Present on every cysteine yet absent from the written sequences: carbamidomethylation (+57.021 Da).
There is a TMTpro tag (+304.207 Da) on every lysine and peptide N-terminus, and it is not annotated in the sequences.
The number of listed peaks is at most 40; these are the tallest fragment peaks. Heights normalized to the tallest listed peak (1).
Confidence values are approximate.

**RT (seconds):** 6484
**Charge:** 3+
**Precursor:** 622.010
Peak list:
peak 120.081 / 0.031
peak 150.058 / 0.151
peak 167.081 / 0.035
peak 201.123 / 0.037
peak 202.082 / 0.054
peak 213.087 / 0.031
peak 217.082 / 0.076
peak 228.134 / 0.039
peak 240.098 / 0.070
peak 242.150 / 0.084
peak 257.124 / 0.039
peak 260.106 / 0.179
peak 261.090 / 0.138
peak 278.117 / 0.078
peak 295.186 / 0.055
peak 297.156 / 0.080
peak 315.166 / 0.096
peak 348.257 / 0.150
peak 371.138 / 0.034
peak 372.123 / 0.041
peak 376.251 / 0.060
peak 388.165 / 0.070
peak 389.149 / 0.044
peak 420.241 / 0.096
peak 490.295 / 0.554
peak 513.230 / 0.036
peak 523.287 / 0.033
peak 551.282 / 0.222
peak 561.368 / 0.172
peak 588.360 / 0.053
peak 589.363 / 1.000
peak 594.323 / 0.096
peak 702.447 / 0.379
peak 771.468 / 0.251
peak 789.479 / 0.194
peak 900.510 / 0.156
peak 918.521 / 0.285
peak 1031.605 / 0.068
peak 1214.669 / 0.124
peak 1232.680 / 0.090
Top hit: ANVISELNSILQQM
Certainty: 99%
Mods: only the fixed ones | Backbone bonds with an ion: 10 of 13
Matched peaks: y1 = 150.06, y2 = 278.12, b1 = 376.25, b2 = 490.30, b3 = 589.36, b4 = 702.45, b5 = 789.48, b6 = 918.52, b7 = 1031.61, b9 = 1232.68, y2-H2O = 260.11, y2-NH3 = 261.09, y3-H2O = 388.17, y3-NH3 = 389.15, b5-H2O = 771.47, b6-H2O = 900.51, b9-H2O = 1214.67, a1 = 348.26, a3 = 561.37, internal IS = 201.12, internal NS = 202.08, internal SE = 217.08, internal LN = 228.13, internal LQ = 242.15, internal QQ = 257.12, internal LNS-H2O = 297.16, internal LNS = 315.17

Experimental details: Organism of origin: Rattus norvegicus. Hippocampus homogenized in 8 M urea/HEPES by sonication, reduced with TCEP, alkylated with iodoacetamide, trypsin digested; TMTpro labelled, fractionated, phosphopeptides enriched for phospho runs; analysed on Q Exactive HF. The sample: material: hippocampus; time: young adult (8 weeks old at start); tmt mix: ethanol gavage and water gavage rats; fraction: 13. Protease used: trypsin. The mass spectrometer was Q Exactive HF.